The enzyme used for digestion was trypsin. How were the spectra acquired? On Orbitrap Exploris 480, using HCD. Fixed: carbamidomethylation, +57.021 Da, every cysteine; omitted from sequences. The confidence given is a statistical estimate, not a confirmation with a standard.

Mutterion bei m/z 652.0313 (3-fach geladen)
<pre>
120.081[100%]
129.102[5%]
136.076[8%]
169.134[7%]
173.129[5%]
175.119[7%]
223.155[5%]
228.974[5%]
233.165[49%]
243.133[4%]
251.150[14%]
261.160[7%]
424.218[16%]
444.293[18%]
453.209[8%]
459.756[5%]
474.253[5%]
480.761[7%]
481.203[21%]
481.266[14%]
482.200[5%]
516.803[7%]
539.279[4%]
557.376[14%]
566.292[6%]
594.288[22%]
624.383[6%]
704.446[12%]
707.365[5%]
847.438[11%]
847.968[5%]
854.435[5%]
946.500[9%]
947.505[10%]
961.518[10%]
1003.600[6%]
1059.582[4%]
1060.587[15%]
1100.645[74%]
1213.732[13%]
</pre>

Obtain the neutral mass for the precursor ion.
A neutral mass of 1953.072 Da follows from (m/z − 1.00728) × 3.

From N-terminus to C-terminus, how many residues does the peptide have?
Residues: 17.

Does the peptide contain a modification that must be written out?
No reportable modification.

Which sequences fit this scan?
FIDDIHLPGELFLGVIR
ID confidence: 0.99

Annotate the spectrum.
175.12 y1, 444.29 y4, 557.38 y5, 704.45 y6, 1003.60 y9, 1100.65 y10, 1213.73 y11, 261.16 b2, 854.44 b7, 233.17 a2, 223.16 int IH-28, 243.13 int EL, 251.15 int IH, 481.20 int DDIH, 120.08 immonium F

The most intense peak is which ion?
At m/z 120.081 the ion is immonium F, which denotes the immonium ion of phenylalanine.

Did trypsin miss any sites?
Count: 0.

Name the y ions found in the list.
y1, y4, y5, y6, y9, y10 and y11.